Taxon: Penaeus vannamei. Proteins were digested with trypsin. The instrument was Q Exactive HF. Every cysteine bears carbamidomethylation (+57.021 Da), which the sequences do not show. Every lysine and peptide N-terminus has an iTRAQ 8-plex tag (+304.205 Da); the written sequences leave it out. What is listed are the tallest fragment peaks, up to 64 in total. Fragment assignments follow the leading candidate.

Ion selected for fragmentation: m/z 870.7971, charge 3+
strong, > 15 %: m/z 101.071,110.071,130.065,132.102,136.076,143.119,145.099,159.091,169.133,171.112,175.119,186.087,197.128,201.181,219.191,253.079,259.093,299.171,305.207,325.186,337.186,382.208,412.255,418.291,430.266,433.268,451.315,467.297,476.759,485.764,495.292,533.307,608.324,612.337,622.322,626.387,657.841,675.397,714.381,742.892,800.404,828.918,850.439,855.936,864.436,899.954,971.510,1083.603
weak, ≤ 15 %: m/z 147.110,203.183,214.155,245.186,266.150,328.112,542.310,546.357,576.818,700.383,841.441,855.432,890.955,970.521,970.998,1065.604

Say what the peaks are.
{"y1": 132.102, "y2": 245.186, "y4": 430.266, "y6": 626.387, "b1": 433.268, "b2": 546.357, "b3": 675.397, "b6": 970.521, "b6^2+": 485.764, "b7": 1083.603, "b7^2+": 542.310, "b8^2+": 622.322, "b9^2+": 657.841, "b10^2+": 714.381, "b11^2+": 742.892, "b12^2+": 800.404, "b13^2+": 828.918, "b14^2+": 864.436, "b15^2+": 899.954, "y4-H2O": 412.255, "b6-H2O^2+": 476.759, "b7-H2O": 1065.604, "b7-H2O^2+": 533.307, "b14-H2O^2+": 855.432, "b15-H2O^2+": 890.955, "internal LG-CO": 143.119, "internal PV-CO": 169.133, "internal LG": 171.112, "internal QG": 186.087, "internal PV": 197.128, "internal QGL": 299.171, "internal PVQ": 325.186, "internal PVQG": 382.208, "internal PVQGL": 495.292, "imm. Q": 101.071, "imm. H": 110.071, "imm. W": 159.091, "b14-H2O^2+ 13C": 855.936}

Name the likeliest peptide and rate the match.
QIEGHTICALGDGAAWPVQGLI (very high)

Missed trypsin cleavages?
The peptide contains none.

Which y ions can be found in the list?
y1, y2, y4 and y6.

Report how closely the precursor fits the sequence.
From the calculated m/z, 870.7932, an error of +4.4 ppm follows.

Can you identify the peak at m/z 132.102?
m/z 132.102, ion y1, the last residue (I), charge 1+.